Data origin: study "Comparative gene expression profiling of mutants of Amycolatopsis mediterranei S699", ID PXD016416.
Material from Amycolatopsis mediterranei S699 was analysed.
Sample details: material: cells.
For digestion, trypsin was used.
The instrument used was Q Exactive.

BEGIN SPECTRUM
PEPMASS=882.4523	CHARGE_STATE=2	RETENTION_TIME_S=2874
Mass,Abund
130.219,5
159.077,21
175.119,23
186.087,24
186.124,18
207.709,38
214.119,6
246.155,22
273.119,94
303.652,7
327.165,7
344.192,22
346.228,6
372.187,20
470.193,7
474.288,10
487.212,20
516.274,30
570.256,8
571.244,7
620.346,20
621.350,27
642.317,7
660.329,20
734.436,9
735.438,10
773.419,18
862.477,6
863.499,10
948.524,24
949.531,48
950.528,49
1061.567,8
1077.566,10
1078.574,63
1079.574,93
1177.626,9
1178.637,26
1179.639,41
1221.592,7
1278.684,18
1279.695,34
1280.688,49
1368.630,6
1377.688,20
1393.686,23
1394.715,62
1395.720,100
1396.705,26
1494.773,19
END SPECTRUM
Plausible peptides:
* TGNVDTVESQLFQVAR: 0.99
Elemental formula: C75H122N22O27
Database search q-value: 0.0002
Source protein: ATP synthase subunit delta (atpH, A0A9R0P4Z2)
Location: 116-131
Organism: Amycolatopsis mediterranei
Order taken from the database: T1-G2, T6-V7, S9-L11, F12-V14
Peak labels:
175.119	y1
246.155	y2
620.346	y5
948.524	y8
1077.566	y9
159.077	b2
273.119	b3
372.187	b4
487.212	b5
470.193	b5-NH3
570.256	b6-H2O
344.192	a4